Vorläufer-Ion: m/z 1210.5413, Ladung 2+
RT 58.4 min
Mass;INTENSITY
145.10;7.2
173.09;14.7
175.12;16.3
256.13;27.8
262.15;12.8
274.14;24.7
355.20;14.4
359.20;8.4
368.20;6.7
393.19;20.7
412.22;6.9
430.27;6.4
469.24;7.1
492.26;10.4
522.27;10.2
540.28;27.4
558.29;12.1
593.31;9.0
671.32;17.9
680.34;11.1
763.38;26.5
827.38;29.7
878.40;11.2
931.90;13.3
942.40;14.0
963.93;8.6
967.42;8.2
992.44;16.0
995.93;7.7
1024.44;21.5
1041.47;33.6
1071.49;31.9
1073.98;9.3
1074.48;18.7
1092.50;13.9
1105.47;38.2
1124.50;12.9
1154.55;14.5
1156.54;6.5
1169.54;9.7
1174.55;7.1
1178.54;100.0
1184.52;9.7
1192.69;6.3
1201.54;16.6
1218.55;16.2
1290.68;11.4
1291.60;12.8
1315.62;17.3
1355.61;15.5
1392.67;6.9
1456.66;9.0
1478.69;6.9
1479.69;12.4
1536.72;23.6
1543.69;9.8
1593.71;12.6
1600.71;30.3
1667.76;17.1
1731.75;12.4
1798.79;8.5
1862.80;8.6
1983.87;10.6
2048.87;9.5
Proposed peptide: TATVGGAMMGSTHIYDM[Oxidation]STVMSR (confidence 99%)
Formula: C98H162N28O35S4; Error: +1.7 ppm; Matched intensity: 87%; Protein: Splicing factor 3B subunit 2 (SF3B2, Q13435); Protein positions: 792-814; Taxon: Homo sapiens; Precursor neutral mass: 2419.068 Da; Residues the ladder does not order: T1-A2
Ion assignments: a2 at 145.10 | b2 at 173.09 | y1 at 175.12 | b3-H2O at 256.13 | y2 at 262.15 | b3 at 274.14 | b4-H2O at 355.20 | y3 at 393.19 | b5-H2O at 412.22 | b6-H2O at 469.24 | y4 at 492.26 | b7-H2O at 540.28 | b7 at 558.29 | y5 at 593.31 | b8-H2O at 671.32 | y6 at 680.34 | y7-CH4SO at 763.38 | y7 at 827.38 | y8-CH4SO at 878.40 | y16(2+) at 931.90 | y8 at 942.40 | y18-CH4SO(2+) at 963.93 | y17(2+) at 967.42 | y19-CH4SO(2+) at 992.44 | y18(2+) at 995.93 | y19(2+) at 1024.44 | y9-CH4SO at 1041.47 | y20(2+) at 1073.98 | y20(2+) 13C at 1074.48 | y21-CH4SO(2+) at 1092.50 | y9 at 1105.47 | y21(2+) at 1124.50 | y10-CH4SO at 1154.55 | precursor-CH4SO(2+) at 1178.54 | b13-H2O at 1184.52 | precursor-H2O(2+) at 1201.54 | y10 at 1218.55 | b14 at 1315.62 | y11 at 1355.61 | y12 at 1456.66 | b15 at 1478.69 | y13-CH4SO at 1479.69 | y14-CH4SO at 1536.72 | y13 at 1543.69 | b16 at 1593.71 | y14 at 1600.71 | y15-CH4SO at 1667.76 | y15 at 1731.75 | y16-CH4SO at 1798.79 | y16 at 1862.80 | y19-CH4SO at 1983.87

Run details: Derived from Homo sapiens. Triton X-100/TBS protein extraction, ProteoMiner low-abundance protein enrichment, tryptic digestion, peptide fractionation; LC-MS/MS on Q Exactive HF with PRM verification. The sample: material: bladder tissue; method: LC-MS/MS, Q Exactive HF. Proteolysis: trypsin. The data were collected using HCD fragmentation.